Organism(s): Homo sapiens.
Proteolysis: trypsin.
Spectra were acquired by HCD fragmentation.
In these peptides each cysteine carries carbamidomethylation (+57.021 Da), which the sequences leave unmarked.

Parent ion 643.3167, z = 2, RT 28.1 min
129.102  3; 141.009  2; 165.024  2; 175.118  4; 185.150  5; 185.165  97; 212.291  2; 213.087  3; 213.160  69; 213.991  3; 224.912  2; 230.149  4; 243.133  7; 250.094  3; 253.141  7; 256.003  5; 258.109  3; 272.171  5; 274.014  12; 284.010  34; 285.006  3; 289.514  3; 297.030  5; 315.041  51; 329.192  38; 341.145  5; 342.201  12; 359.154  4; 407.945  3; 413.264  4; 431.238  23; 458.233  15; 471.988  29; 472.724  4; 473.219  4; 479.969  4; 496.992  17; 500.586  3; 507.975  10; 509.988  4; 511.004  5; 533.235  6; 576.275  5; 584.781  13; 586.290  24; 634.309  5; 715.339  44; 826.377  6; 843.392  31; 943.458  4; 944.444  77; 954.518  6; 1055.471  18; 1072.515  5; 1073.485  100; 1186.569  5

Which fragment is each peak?
y(9)	1073.485
a(2)	185.165
y(8)	944.444
b(2)	213.160
y(6)	715.339
y(3)	329.192
y(7)	843.392
y(5)	586.290
y(9)-H2O	1055.471
y(4)	458.233
y(10)-H2O 2+	584.781
b(3)	342.201
internal-LE	243.133
y(7)-NH3	826.377
y(2)	272.171
prec-H2O 2+	634.309
y(10)	1186.569
internal-ETQ-H2O	341.145
y(1)	175.118
y(8) 2+	472.724
internal-ETQ	359.154
internal-QE	258.109

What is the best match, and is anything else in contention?
VLETQEQQ(deam)GPR (confidence 0.90)

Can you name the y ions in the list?
y1, y2, y3, y4, y5, y6, y7, y8, y9 and y10.

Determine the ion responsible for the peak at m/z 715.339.
The ion y(6) gives the peak at m/z 715.339; it corresponds to the last 6 residues (EQQGPR), charge 1+.

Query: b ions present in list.
b2 and b3.